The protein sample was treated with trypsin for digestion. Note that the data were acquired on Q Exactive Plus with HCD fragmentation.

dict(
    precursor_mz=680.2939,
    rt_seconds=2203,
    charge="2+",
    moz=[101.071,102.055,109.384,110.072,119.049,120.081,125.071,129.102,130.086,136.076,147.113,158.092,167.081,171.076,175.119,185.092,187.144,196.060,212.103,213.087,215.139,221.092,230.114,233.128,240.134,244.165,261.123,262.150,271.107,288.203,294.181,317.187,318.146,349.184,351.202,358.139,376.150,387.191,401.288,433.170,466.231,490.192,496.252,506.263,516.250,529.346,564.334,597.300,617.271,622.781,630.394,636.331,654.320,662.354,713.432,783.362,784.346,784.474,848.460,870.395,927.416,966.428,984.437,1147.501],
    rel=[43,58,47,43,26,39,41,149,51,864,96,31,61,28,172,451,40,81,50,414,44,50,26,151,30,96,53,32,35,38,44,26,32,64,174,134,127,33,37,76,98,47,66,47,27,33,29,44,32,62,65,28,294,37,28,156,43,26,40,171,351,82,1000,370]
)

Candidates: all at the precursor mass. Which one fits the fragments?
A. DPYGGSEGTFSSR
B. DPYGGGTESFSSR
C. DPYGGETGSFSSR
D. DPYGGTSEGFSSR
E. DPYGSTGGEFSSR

Answer: A, DPYGGSEGTFSSR. Looking at matched b and y ions, we get 16 for A, 13 for B, 13 for C, 13 for D and 11 for E.

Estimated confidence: firm, 99%
Ion assignments: 102.055 = imm E, 120.081 = imm F, 136.076 = imm Y, 158.092 = y1-NH3, 175.119 = y1, 185.092 = a2, 213.087 = b2, 221.092 = internal-YG, 233.128 = internal-PY-CO, 261.123 = internal-PY, 262.150 = y2, 318.146 = internal-PYG, 349.184 = y3, 358.139 = b3-H2O, 376.150 = b3, 433.170 = b4, 490.192 = b5, 496.252 = y4, 597.300 = y5, 622.781 = y12^2+, 654.320 = y6, 783.362 = y7, 870.395 = y8, 927.416 = y9, 966.428 = y10-H2O, 984.437 = y10, 1147.501 = y11